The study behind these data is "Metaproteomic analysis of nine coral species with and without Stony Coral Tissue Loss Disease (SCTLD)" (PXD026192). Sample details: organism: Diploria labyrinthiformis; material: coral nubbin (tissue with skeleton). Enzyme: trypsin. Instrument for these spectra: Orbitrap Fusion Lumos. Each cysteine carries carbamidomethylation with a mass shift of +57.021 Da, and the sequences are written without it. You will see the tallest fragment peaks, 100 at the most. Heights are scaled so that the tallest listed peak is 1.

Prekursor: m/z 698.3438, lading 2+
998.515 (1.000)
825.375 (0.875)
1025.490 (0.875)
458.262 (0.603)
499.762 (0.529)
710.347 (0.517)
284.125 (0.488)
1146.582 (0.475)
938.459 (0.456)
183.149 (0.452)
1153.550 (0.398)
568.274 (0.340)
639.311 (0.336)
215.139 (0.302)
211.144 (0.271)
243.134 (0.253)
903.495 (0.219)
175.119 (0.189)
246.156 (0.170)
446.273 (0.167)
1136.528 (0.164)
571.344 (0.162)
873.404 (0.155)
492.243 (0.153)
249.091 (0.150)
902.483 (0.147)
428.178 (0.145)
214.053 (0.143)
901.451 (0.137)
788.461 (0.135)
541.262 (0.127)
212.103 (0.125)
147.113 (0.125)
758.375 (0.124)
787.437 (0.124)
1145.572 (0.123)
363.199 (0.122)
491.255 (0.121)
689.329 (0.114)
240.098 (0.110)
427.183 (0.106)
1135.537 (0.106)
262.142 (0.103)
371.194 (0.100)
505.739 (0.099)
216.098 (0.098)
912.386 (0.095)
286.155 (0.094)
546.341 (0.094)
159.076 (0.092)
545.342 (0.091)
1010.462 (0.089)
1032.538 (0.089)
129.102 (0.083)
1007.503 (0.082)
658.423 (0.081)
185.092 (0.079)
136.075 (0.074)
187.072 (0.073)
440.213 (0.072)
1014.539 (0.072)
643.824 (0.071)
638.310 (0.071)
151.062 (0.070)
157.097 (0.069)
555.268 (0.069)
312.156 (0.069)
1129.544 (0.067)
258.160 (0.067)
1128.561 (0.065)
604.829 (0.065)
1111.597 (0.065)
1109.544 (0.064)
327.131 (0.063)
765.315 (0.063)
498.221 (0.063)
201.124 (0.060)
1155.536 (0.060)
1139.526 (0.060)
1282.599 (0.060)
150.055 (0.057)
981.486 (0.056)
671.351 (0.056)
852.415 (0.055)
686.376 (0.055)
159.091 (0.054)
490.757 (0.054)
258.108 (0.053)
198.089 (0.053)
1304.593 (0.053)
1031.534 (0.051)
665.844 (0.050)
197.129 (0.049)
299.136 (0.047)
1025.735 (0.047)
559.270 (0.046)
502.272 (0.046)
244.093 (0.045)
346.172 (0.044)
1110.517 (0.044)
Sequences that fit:
1. LEQSLDAFETSR: near certain, 99%
Mods: none | Calculated mass: 1394.6678 Da | Bonds covered: 10 of 11 | Measured neutral mass: 1394.673 Da | Order not fixed by the main ion series: T10-S11
Identified fragments: y1 = 175.119, a2 = 215.139, b2 = 243.134, y3-17 = 346.172, y3 = 363.199, b3 = 371.194, b4-18 = 440.213, y4 = 492.243, y10-18^2 = 568.274, y5 = 639.311, y6 = 710.347, y7 = 825.375, y8 = 938.459, y9 = 1025.490, y10-18 = 1135.537, y10-17 = 1136.528, y10 = 1153.550, y11 = 1282.599